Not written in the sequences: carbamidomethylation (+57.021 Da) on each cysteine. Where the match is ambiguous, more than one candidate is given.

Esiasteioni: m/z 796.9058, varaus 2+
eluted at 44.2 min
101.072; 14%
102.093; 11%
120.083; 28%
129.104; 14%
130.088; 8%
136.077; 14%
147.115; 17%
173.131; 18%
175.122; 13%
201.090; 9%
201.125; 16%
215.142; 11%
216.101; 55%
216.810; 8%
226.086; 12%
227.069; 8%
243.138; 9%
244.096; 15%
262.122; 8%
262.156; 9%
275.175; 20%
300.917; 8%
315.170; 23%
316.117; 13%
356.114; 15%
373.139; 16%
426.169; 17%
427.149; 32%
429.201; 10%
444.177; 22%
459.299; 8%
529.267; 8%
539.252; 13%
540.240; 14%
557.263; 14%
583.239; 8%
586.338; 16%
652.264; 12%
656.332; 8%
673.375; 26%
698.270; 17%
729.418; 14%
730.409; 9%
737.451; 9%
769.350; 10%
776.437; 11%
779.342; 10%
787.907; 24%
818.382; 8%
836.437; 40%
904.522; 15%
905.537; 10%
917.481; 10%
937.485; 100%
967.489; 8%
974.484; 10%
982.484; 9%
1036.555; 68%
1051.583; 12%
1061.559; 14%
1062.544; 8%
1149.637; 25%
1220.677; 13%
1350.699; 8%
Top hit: QDEALVTYSPNISR [90%]
Mods: none | Elemental formula: C68H109N19O25 | Calculated mass: 1591.7842 Da | Explained intensity: 66% | Bond coverage: 10 of 13 | Taxon: Carnobacterium maltaromaticum | Observed mass: 1591.797 Da | Residues whose order the peaks leave open: Q1-D2, P10-I12
Assigned peaks:
101.072; 14% = a_1
102.093; 11% = unassigned
120.083; 28% = unassigned
129.104; 14% = unassigned
130.088; 8% = unassigned
136.077; 14% = immonium Y
147.115; 17% = unassigned
173.131; 18% = int. VT-28
175.122; 13% = y_1
201.090; 9% = int. EA
201.125; 16% = int. VT
215.142; 11% = unassigned
216.101; 55% = a_2
216.810; 8% = unassigned
226.086; 12% = b_2-18
227.069; 8% = b_2-17
243.138; 9% = unassigned
244.096; 15% = b_2
262.122; 8% = unassigned
262.156; 9% = y_2
275.175; 20% = unassigned
300.917; 8% = unassigned
315.170; 23% = int. NIS
316.117; 13% = int. DEA
356.114; 15% = b_3-17
373.139; 16% = b_3
426.169; 17% = b_4-18
427.149; 32% = b_4-17
429.201; 10% = int. DEAL
444.177; 22% = b_4
459.299; 8% = unassigned
529.267; 8% = a_5
539.252; 13% = b_5-18
540.240; 14% = b_5-17
557.263; 14% = b_5
583.239; 8% = unassigned
586.338; 16% = y_5
652.264; 12% = unassigned
656.332; 8% = b_6
673.375; 26% = y_6
698.270; 17% = unassigned
729.418; 14% = unassigned
730.409; 9% = unassigned
737.451; 9% = unassigned
769.350; 10% = unassigned
776.437; 11% = unassigned
779.342; 10% = unassigned
787.907; 24% = precursor-18(2+)
818.382; 8% = unassigned
836.437; 40% = y_7
904.522; 15% = unassigned
905.537; 10% = unassigned
917.481; 10% = unassigned
937.485; 100% = y_8
967.489; 8% = unassigned
974.484; 10% = unassigned
982.484; 9% = unassigned
1036.555; 68% = y_9
1051.583; 12% = unassigned
1061.559; 14% = unassigned
1062.544; 8% = unassigned
1149.637; 25% = y_10
1220.677; 13% = y_11
1350.699; 8% = unassigned
Probable co-eluting peptide: LEGNQFQAM[+15.9949]VAIGAK, charge 2, m/z 796.93; its peaks: 147.115 (y_1), 243.138 (b_2), 275.175 (y_3), 459.299 (y_5), 776.437 (y_8), 1350.699 (y_13)

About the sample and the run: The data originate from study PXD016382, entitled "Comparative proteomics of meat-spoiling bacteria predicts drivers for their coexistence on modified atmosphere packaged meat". Experimental condition: material: bacterial cells; medium: meat simulation medium; time: exponential growth phase. For digestion, trypsin was used. The measurements used Q Exactive HF-X as the mass spectrometer and HCD for fragmentation.